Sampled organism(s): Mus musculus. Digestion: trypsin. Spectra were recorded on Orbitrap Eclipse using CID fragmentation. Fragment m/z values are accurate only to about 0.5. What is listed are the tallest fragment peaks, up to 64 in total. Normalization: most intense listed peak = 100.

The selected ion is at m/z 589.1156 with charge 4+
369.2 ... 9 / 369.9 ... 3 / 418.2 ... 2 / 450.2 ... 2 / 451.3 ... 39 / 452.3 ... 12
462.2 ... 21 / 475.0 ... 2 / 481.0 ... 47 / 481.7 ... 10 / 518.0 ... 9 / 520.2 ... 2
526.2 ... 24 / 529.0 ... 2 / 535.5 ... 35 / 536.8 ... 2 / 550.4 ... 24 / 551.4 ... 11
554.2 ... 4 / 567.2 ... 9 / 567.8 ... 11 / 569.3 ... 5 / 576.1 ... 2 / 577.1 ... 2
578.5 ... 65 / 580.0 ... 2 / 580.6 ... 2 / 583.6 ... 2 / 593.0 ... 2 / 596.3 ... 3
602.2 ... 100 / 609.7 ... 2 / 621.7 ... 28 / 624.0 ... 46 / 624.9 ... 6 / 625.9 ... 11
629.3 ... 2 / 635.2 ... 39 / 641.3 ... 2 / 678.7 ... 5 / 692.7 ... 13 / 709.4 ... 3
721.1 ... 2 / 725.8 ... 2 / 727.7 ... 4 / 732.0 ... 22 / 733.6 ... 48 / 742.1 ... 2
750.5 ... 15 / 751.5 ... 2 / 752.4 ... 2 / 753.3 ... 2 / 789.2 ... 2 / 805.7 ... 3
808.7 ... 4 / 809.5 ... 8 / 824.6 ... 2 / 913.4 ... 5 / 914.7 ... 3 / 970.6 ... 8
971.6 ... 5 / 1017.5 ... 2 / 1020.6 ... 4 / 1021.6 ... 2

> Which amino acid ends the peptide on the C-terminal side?
K, that is, lysine.

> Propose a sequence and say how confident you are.
(tmtpro)-K(tmtpro)PTVVLHGYEAVK(tmtpro) - 0.99

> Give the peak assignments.
369.2 -> b1++ | 451.3 -> y1 | 452.3 -> y1 iso1 | 462.2 -> b7+++ | 481.0 -> b8+++ | 518.0 -> b4++ | 535.5 -> b9+++ | 550.4 -> y2 | 551.4 -> y2 iso1 | 554.2 -> y7++ | 567.8 -> b5++ | 578.5 -> b10+++ | 602.2 -> b11+++ | 624.0 -> b6++ | 635.2 -> b12+++ | 692.7 -> b7++ | 721.1 -> b8++ | 750.5 -> y4 | 751.5 -> y4 iso1 | 913.4 -> y5 | 970.6 -> y6 | 971.6 -> y6 iso1

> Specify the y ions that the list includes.
y1, y2, y4, y5, y6 and y7.

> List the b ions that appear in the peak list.
b1, b4, b5, b6, b7, b8, b9, b10, b11 and b12.